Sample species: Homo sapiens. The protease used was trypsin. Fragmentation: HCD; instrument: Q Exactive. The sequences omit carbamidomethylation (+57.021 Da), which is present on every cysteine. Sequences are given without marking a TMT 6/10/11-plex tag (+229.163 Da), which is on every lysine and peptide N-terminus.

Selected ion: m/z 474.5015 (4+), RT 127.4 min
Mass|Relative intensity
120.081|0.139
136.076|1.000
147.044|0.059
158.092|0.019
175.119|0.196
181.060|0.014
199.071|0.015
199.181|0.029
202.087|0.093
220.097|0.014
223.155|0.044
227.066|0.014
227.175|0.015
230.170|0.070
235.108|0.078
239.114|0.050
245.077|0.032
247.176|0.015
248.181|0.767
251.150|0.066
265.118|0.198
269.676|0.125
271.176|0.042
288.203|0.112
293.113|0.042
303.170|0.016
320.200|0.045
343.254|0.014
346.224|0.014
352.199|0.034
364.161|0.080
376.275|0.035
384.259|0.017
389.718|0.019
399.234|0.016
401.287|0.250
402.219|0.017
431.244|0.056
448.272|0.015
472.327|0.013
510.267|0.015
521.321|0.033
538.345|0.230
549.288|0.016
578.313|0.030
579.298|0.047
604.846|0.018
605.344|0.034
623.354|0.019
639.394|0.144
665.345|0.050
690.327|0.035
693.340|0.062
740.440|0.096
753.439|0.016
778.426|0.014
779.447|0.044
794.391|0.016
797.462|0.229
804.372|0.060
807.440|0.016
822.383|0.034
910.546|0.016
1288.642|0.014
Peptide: YEDFSNLGTTHLLR [0.99]
Theoretical neutral mass: 1893.9788 Da | Share of listed intensity explained: 62% | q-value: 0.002 | From protein: Cytochrome b-c1 complex subunit 2, mitochondrial (UQCRC2, P22695) | Protein positions: 71-84 | Taxon: Homo sapiens | Measured neutral mass: 1893.977 Da
Peak identities:
120.081 → immonium F
136.076 → immonium Y
158.092 → y1-NH3
175.119 → y1
199.181 → int LL-CO
223.155 → int HL-CO
227.066 → int ED-H2O
227.175 → int LL
230.170 → whole tag
235.108 → int FS
239.114 → int TH
245.077 → int ED
251.150 → int HL
269.676 → y4(2+)
271.176 → y2-NH3
288.203 → y2
320.200 → y5(2+)
352.199 → int THL
384.259 → y3-NH3
399.234 → y7(2+)
401.287 → y3
521.321 → y4-NH3
538.345 → y4
639.394 → y5
740.440 → y6
779.447 → y7-H2O
797.462 → y7
910.546 → y8